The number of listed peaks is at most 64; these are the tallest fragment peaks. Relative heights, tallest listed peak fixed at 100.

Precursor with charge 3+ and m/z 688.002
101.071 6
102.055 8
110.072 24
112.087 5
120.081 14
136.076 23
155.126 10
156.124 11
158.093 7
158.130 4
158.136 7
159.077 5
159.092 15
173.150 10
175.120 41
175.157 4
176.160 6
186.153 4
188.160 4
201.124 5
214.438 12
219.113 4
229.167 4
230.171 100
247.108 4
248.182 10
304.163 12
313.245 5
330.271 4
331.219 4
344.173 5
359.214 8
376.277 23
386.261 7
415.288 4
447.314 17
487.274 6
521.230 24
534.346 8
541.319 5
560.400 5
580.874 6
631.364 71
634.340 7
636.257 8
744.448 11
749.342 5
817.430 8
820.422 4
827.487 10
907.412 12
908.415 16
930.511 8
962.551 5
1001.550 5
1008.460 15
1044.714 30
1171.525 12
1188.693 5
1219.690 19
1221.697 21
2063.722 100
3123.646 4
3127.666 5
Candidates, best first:
1. [TMT6plex]-KGTDIM[Oxidation]YTGTLDC[Carbamidomethyl]WR (confidence 0.65)
2. K[TMT6plex]GTDIM[Oxidation]YTGTLDC[Carbamidomethyl]WR (confidence 0.35)
Protein match: ADP/ATP translocase 2 (SLC25A5, P05141)
Residues: 245-259
Observed mass: 2060.984 Da
Fragment assignments for the leading candidate: 112.087 imm. R-NH3 | 136.076 imm. Y | 158.093 y1-NH3+ | 159.092 imm. W | 175.120 y1+ | 230.171 cleaved tag | 330.271 a1+ | 344.173 y2-NH3+ | 415.288 b2+ | 521.230 y3+ | 631.364 b4+ | 636.257 y4+ | 744.448 b5+ | 749.342 y5+ | 827.487 b6-CH4SO+ | 907.412 y7+ | 1008.460 y8+ | 1171.525 y9+

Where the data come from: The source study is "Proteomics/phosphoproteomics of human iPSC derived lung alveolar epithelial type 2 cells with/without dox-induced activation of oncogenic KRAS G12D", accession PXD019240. The specimen is from Homo sapiens. Recorded for this sample: strain: iPSC line with NKX2-1 GFP and SFTPC tdTomato reporters; material: iPSC-derived alveolar epithelial type 2 cells; genotype: doxycycline-inducible KRAS G12D in AAVS1; extract: whole proteome; tmt mix: doxycycline vs vehicle. Proteins were proteolysed with trypsin. The peptides were measured on Q Exactive HF-X. These are deconvoluted peaks, so an ion of higher charge, the precursor included, can appear at its 1+ m/z.